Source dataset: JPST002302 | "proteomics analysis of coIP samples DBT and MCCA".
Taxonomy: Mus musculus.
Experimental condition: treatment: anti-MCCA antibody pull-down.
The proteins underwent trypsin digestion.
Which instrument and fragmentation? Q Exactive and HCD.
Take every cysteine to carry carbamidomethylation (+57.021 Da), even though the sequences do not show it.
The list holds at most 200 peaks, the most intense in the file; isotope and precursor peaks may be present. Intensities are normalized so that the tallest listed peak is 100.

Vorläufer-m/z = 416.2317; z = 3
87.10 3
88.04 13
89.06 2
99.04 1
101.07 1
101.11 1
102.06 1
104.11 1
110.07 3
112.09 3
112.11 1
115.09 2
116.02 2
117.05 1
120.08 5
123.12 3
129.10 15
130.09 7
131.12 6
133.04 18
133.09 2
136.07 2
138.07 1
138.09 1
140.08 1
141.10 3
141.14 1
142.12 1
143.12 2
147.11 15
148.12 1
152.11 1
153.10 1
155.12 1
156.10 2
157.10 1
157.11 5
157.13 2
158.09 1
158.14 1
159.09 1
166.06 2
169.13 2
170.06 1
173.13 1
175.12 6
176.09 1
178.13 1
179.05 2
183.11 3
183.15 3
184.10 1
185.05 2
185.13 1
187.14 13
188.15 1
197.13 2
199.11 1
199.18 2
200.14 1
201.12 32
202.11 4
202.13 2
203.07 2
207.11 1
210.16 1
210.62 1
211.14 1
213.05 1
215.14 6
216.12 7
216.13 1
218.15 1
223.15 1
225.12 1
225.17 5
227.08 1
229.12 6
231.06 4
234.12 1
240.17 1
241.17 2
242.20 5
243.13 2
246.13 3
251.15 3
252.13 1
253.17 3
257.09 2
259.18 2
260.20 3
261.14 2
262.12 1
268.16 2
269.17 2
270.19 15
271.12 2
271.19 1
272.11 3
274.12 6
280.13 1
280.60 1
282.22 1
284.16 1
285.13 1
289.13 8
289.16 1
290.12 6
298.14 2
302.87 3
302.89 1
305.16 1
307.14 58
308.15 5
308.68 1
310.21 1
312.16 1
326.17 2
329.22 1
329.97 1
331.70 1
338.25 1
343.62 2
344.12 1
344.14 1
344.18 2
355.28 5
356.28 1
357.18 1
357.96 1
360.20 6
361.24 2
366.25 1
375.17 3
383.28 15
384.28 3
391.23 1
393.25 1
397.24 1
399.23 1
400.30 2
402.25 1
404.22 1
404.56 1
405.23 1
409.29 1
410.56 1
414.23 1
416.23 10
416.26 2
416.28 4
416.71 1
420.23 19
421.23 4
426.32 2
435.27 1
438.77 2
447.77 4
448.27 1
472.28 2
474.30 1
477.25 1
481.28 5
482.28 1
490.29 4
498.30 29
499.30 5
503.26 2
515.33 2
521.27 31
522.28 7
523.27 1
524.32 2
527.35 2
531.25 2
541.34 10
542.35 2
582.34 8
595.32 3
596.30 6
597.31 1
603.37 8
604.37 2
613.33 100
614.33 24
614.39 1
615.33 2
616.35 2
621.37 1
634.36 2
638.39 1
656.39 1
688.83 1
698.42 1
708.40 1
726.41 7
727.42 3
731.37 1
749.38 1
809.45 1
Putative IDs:
#1 RILDDLTLCK: 99%
Molecular formula: C53H95N15O17S
Precursor error: -1.5 ppm
Cleavages seen: 8 of 9
Source protein: Keratin, type I cuticular Ha5 (Krt35, Q497I4)
Organism: Mus musculus
Neutral mass: 1245.673 Da
Assignments: 88.04: Imm-D | 101.11: Imm-K | 112.09: Imm-R-NH3 | 129.10: y1-H2O | 130.09: y1-NH3 | 133.04: Imm-C(cam) | 147.11: y1 | 148.12: y1 isotope | 187.14: internal-LT-CO | 188.15: internal-LT-CO isotope | 197.13: internal-LT-H2O | 201.12: internal-LD-CO | 202.11: y3-NH3 2+ | 202.13: internal-LD-CO isotope | 203.07: internal-DD-CO | 210.62: y3 2+ | 215.14: internal-LT | 229.12: internal-LD | 231.06: internal-DD | 242.20: a2 | 246.13: internal-LC-CO | 252.13: y4-H2O 2+ | 253.17: b2-NH3 | 261.14: y4 2+ | 270.19: b2 | 271.19: b2 isotope | 274.12: internal-LC | 289.13: y2-H2O | 290.12: y2-NH3 | 307.14: y2 | 308.15: y2 isotope | 308.68: y5-H2O 2+ | 344.14: internal-LDD | 355.28: a3 | 356.28: a3 isotope | 366.25: b3-NH3 | 375.17: internal-TLC | 383.28: b3 | 384.28: b3 isotope | 414.23: b7 2+ | 420.23: y3 | 421.23: y3 isotope | 481.28: b4-NH3 | 482.28: b4-NH3 isotope | 498.30: b4 | 499.30: b4 isotope | 503.26: y4-H2O | 521.27: y4 | 522.28: y4 isotope | 595.32: b5-H2O | 596.30: b5-NH3 | 597.31: b5-NH3 isotope | 613.33: b5 | 614.33: b5 isotope | 615.33: b5 2nd isotope | 616.35: y5-H2O | 634.36: y5 | 698.42: a6 | 708.40: b6-H2O | 726.41: b6 | 727.42: b6 isotope | 731.37: y6-H2O | 749.38: y6 | 809.45: b7-H2O